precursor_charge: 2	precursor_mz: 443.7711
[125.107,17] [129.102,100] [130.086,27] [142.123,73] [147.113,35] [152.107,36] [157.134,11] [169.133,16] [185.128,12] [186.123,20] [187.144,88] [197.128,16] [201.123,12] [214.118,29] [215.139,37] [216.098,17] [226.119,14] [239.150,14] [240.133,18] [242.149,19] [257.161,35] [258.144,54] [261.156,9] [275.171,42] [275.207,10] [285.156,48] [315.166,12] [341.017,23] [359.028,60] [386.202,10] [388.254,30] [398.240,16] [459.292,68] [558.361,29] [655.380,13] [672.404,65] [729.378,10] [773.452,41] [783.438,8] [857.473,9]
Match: LTNVAIQK [almost certain]
PTMs: none
Monoisotopic mass: 885.5284 Da
Share of listed intensity explained: 73%
From protein: Polyglutamylase complex subunit TTLL1 (TTLL1, O95922)
Residues: 240-247
Taxon: Homo sapiens
Residues whose order the peaks leave open: none
Annotation:
  129.102 y1-H2O
  130.086 y1-NH3
  147.113 y1
  157.134 AI-CO internal
  185.128 AI internal
  186.123 NV-CO internal
  187.144 a2
  197.128 b2-H2O
  214.118 NV internal
  215.139 b2
  216.098 TN internal
  242.149 IQ internal
  257.161 y2-H2O
  258.144 y2-NH3
  275.171 y2
  285.156 NVA internal
  315.166 TNV internal
  386.202 TNVA internal
  388.254 y3
  398.240 NVAI internal
  459.292 y4
  558.361 y5
  655.380 y6-NH3
  672.404 y6
  773.452 y7

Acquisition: The sample material stems from Homo sapiens. The spectra were recorded with HCD fragmentation.